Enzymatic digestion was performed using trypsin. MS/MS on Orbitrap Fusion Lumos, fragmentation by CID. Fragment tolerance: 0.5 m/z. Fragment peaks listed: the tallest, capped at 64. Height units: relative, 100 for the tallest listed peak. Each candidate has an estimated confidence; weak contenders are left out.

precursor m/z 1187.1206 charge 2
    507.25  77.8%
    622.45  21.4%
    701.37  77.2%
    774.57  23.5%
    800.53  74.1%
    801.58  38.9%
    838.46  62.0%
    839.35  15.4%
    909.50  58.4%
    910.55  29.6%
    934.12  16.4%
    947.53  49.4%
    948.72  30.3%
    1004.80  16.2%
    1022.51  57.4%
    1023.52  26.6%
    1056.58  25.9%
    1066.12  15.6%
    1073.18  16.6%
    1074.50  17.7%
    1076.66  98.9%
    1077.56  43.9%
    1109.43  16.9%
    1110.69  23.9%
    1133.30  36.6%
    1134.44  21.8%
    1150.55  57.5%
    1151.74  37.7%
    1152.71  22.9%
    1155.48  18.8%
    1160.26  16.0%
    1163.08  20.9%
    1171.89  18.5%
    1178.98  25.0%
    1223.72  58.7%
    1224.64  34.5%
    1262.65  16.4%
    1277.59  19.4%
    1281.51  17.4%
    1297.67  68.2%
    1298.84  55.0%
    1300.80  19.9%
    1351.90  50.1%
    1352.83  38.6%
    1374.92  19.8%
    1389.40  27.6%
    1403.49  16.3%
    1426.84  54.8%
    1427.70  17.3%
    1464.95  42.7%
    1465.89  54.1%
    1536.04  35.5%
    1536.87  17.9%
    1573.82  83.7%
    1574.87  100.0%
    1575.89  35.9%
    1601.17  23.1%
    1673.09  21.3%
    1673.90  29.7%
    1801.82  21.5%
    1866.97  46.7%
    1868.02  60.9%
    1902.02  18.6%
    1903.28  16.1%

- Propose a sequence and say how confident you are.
  [TMT6plex]-ELTQVFEFQLASEDMK[TMT6plex] [99%]

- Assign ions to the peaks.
  y11 isotope = 1574.87, b7 = 1076.66, y11 = 1573.82, y2 = 507.25, b4 = 701.37, b5 = 800.53, y9 = 1297.67, y5 = 838.46, b14 isotope = 1868.02, b8 = 1223.72, y6 = 909.50, y8 = 1150.55, y7 = 1022.51, y9 isotope = 1298.84, y10 = 1426.84, b6 = 947.53, b14 = 1866.97, b7 isotope = 1077.56, b10 = 1464.95, b5 isotope = 801.58, y8 isotope = 1151.74, b8 isotope = 1224.64, b6 isotope = 948.72, y6 isotope = 910.55, y7 isotope = 1023.52, p-NH3 2+ = 1178.98, y3 = 622.45, y14 = 1902.02, y10 isotope = 1427.70, y5 isotope = 839.35

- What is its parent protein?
  3-alpha-hydroxysteroid dehydrogenase (Akr1c9, P23457), residues 279 to 294.

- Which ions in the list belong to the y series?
  y2, y3, y5, y6, y7, y8, y9, y10, y11 and y14.

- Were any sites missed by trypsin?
  No missed cleavages.

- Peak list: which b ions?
  b4, b5, b6, b7, b8, b10 and b14.